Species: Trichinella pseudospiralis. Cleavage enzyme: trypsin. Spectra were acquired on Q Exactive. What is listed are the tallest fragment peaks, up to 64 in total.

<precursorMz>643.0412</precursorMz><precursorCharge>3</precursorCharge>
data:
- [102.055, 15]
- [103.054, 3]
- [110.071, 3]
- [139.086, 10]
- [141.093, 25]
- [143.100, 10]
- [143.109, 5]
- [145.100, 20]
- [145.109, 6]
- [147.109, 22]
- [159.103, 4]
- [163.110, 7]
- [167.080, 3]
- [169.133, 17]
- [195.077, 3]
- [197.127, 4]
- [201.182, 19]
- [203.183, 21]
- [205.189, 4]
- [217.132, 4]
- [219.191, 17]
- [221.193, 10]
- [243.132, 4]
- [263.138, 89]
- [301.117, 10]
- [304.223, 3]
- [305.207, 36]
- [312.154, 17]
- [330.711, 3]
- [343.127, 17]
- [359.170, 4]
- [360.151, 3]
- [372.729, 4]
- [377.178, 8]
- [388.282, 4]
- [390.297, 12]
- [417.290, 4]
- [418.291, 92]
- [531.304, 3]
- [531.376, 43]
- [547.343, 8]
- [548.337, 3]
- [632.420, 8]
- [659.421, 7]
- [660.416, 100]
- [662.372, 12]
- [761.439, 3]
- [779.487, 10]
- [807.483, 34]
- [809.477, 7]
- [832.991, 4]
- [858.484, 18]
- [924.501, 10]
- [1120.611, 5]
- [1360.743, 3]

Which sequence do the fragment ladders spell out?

The neutral mass is 1926.102 Da for the 3+ precursor at m/z 643.0412.

y series read C-terminus first; origin at water plus a proton (19.018):
y2 263.138: +244.120 = a mass that would fit F + P, or L/I + M
y3 377.178: +114.040 = N
y4 809.477: +432.299 = K(+304.21)
y5 924.501: +115.024 = D
y7 1120.611: +196.110 = a mass that would fit P + V
Interval from the last y ion to the full peptide (MH+): 806.50 = a stretch of undetermined residues

b ions read from the N-terminal end; the starting point is a proton (1.007):
b1 418.291: +417.284 = L/I with the terminal +304.21
b2 531.376: +113.085 = L/I
b3 660.416: +129.040 = E
b4 807.483: +147.067 = F

Combined: [iTRAQ8plex]-LLEF{196.110}DK[iTRAQ8plex]N{244.120}. These steps give only the mass of each gap. Any L could be I.

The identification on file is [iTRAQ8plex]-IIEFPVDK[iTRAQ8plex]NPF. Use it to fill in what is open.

PV weighs 196.121, for the gap of 196.110.
PF weighs 244.121, for the gap of 244.120.
The whole peptide comes to 1926.108 Da, against 1926.102 measured.

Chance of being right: 99%
Fragment matches: 102.055 is imm E, 169.133 is internal PV-CO, 197.127 is internal PV, 243.132 is internal IE, 263.138 is y2, 305.207 is tag ion, 312.154 is internal PVD, 359.170 is y3-H2O, 360.151 is y3-NH3, 377.178 is y3, 390.297 is a1, 418.291 is b1, 531.376 is b2, 547.343 is internal K[iTRAQ8plex]N, 632.420 is a3, 660.416 is b3, 662.372 is internal DK[iTRAQ8plex]N, 761.439 is internal VDK[iTRAQ8plex]N, 779.487 is a4, 807.483 is b4, 809.477 is y4, 832.991 is b9²⁺, 858.484 is internal PVDK[iTRAQ8plex]N, 924.501 is y5, 1120.611 is y7